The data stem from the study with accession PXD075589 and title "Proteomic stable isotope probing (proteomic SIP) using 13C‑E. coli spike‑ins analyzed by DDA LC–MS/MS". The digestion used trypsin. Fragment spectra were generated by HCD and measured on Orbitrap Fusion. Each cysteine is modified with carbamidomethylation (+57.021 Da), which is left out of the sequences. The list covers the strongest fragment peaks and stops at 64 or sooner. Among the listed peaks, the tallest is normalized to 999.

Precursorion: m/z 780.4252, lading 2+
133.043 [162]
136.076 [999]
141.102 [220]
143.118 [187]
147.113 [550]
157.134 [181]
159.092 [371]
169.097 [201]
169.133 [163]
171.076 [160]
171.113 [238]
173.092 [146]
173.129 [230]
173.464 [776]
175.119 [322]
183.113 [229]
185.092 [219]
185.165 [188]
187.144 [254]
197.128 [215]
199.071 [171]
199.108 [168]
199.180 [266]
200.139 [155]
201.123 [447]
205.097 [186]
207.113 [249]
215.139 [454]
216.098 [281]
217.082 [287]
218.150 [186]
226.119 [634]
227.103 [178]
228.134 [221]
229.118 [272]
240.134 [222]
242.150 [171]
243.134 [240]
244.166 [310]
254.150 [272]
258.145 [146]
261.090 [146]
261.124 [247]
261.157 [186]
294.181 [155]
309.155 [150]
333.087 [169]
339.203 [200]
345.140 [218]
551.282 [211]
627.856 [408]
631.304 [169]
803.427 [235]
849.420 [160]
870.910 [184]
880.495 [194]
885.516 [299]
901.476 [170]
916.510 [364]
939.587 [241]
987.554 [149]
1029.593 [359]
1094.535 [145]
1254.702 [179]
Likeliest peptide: FGTPQIINDGVSIAK (confidence 0.99)
Modified residues: none | Chemical formula: C70H114N18O22 | Error: +0.2 ppm | Backbone bonds with an ion: 7 of 14 | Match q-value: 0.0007
Identified fragments:
133.043 [162] ?
136.076 [999] ?
141.102 [220] ?
143.118 [187] ?
147.113 [550] y1
157.134 [181] ?
159.092 [371] ?
169.097 [201] ?
169.133 [163] ?
171.076 [160] ?
171.113 [238] ?
173.092 [146] ?
173.129 [230] ?
173.464 [776] ?
175.119 [322] ?
183.113 [229] ?
185.092 [219] ?
185.165 [188] ?
187.144 [254] ?
197.128 [215] ?
199.071 [171] ?
199.108 [168] ?
199.180 [266] ?
200.139 [155] y2-H2O
201.123 [447] y2-NH3
205.097 [186] b2
207.113 [249] ?
215.139 [454] ?
216.098 [281] ?
217.082 [287] ?
218.150 [186] y2
226.119 [634] ?
227.103 [178] ?
228.134 [221] ?
229.118 [272] ?
240.134 [222] ?
242.150 [171] ?
243.134 [240] ?
244.166 [310] ?
254.150 [272] ?
258.145 [146] ?
261.090 [146] ?
261.124 [247] ?
261.157 [186] ?
294.181 [155] ?
309.155 [150] ?
333.087 [169] ?
339.203 [200] ?
345.140 [218] ?
551.282 [211] ?
627.856 [408] y12(2+)
631.304 [169] ?
803.427 [235] y8
849.420 [160] ?
870.910 [184] ?
880.495 [194] ?
885.516 [299] ?
901.476 [170] ?
916.510 [364] y9
939.587 [241] ?
987.554 [149] ?
1029.593 [359] y10
1094.535 [145] ?
1254.702 [179] y12